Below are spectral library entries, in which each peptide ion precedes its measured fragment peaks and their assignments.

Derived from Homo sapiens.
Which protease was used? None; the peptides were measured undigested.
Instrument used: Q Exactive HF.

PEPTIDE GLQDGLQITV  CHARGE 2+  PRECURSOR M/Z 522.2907
74.061 51 imm T
83.683 9
83.695 21
83.700 10
84.045 19 imm Q-NH3
86.097 100 imm L/I
101.072 40 imm Q
118.087 43 y(1)
120.081 7
130.769 7
130.775 26
130.785 11
130.798 7
132.102 9
143.118 69 a(2)
171.113 20 b(2)
173.129 14
201.124 8 y(2)-H2O
209.040 15
214.156 8 int(LQ-CO)
215.140 19 int(IT)
219.135 89 y(2)
242.150 21 int(LQ)
244.094 11 int(QD)
286.140 13 int(DGL)
299.173 18 b(3)
301.115 7 int(QDG)
314.207 9 y(3)-H2O
325.189 7
326.172 7
332.219 7 y(3)
397.174 9 b(4)-NH3
414.199 21 b(4)
471.226 8 b(5)
482.262 7
566.290 7 b(6)-H2O
568.643 9
584.305 18 b(6)
712.361 24 b(7)
758.877 8
Est. probability: 99%

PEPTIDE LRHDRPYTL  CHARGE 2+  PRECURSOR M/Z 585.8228
83.678 3
83.696 11
83.703 3
84.045 5
84.081 10
86.097 10 imm L/I
87.045 3
101.071 4
102.055 4
110.072 5 imm H
123.081 3
129.103 18
130.762 3
130.774 9
130.788 4
136.076 5 imm Y
209.453 5
226.118 3
233.150 3 y(2)
240.134 4
253.166 9 b(2)-NH3
270.192 6 b(2)
310.176 3
339.694 3 b(5)(2+)
486.256 4
493.265 3 y(4)
522.278 17 b(4)
523.113 3
568.291 11
601.263 2
636.358 3
649.367 13 y(5)
661.353 7 b(5)-NH3
764.394 3 y(6)
901.450 19 y(7)
973.510 6
1017.683 3
1057.554 24 y(8)
1162.926 3
1170.643 100 precursor
Est. probability: 99%